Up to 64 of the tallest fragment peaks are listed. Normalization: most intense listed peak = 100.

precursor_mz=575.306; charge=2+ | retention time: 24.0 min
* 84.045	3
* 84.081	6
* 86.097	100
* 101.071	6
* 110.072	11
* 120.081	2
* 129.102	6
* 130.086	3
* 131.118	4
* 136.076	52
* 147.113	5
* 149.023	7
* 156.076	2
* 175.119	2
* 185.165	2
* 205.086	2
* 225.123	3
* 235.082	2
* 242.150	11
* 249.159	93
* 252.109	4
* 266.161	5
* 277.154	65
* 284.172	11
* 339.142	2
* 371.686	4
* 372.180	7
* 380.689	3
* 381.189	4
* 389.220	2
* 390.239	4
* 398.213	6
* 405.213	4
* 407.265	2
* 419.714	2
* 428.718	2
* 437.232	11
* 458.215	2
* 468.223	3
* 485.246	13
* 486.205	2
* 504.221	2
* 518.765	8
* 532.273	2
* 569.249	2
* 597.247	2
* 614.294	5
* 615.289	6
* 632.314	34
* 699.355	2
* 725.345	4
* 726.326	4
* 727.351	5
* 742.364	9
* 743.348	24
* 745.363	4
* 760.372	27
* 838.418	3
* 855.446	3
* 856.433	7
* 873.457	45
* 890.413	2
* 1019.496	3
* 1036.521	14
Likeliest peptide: IYIQFSNHK
Certainty: 99%
Alternative assignments: n/a
Modifications: none | Monoisotopic mass: 1148.5978 Da | Intensity explained: 90% | Bonds covered: 8 of 8 | Species: Homo sapiens | Precursor neutral mass: 1148.597 Da | Residues whose order the peaks leave open: none
Peak assignments: 147.113 [y(1)]; 284.172 [y(2)]; 398.213 [y(3)]; 485.246 [y(4)]; 632.314 [y(5)]; 760.372 [y(6)]; 380.689 [y(6)^2]; 873.457 [y(7)]; 437.232 [y(7)^2]; 1036.521 [y(8)]; 518.765 [y(8)^2]; 277.154 [b(2)]; 390.239 [b(3)]; 129.102 [y(1)-H2O]; 130.086 [y(1)-NH3]; 266.161 [y(2)-H2O]; 381.189 [y(3)-NH3]; 468.223 [y(4)-NH3]; 615.289 [y(5)-NH3]; 742.364 [y(6)-H2O]; 743.348 [y(6)-NH3]; 371.686 [y(6)-H2O^2]; 372.180 [y(6)-NH3^2]; 855.446 [y(7)-H2O]; 856.433 [y(7)-NH3]; 428.718 [y(7)-NH3^2]; 1019.496 [y(8)-NH3]; 249.159 [a(2)]; 242.150 [IQ internal]; 252.109 [NH internal]; 339.142 [SNH internal]; 389.220 [IQF internal]; 405.213 [YIQ internal]; 84.045 [Imm-Q-NH3]; 84.081 [Imm-K-NH3]; 86.097 [Imm-L/I]; 101.071 [Imm-Q]; 110.072 [Imm-H]; 120.081 [Imm-F]; 136.076 [Imm-Y]

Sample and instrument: Sample origin: Homo sapiens. Sample details: run type: fraction series; strain: Hep3B; material: cells; health: hepatocellular carcinoma; method: Q Exactive, data-dependent LC-MS/MS; fraction: fraction 12. Fragmentation by HCD.